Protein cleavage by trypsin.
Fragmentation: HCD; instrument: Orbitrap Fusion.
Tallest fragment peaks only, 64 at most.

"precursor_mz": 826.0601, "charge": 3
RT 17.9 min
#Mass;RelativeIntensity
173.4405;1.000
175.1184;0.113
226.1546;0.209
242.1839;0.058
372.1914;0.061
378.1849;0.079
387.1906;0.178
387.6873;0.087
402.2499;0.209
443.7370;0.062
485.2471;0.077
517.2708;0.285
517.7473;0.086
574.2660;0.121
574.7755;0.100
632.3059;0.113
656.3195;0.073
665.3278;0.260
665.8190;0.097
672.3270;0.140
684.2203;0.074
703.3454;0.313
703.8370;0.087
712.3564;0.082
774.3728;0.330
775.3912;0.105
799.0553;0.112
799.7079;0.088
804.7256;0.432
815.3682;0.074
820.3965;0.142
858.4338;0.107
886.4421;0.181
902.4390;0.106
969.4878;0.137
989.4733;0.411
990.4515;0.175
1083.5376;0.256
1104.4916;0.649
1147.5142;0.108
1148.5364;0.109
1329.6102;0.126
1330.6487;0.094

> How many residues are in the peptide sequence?
The peptide has 21 residues.

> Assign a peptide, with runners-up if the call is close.
TRNYHTLM(+15.99)NPKDSQAADDQVR (near certain)

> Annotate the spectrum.
175.1184 = y1+; 226.1546 = int PK; 378.1849 = b6-H2O++; 387.1906 = b6++; 387.6873 = y7++; 402.2499 = y3+; 443.7370 = b7++; 517.2708 = y4+; 574.2660 = b9++; 632.3059 = y5+; 656.3195 = y12-H2O++; 665.3278 = y12++; 672.3270 = b5+; 703.3454 = y6+; 774.3728 = y7+; 820.3965 = prec-NH3+++; 886.4421 = b7+; 902.4390 = y8+; 989.4733 = y9+; 1083.5376 = b9-CH4SO+; 1104.4916 = y10+; 1147.5142 = b9+

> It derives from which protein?
Major outer membrane protein (HMPREF0397_1003, D5RCR8), residues 112 to 132.

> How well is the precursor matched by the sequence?
The theoretical value, m/z 826.0593, yields a relative error of +1.0 ppm.

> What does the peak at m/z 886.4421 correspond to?
Peak m/z 886.4421 -> b7+: the first 7 residues (TRNYHTL), charge 1+.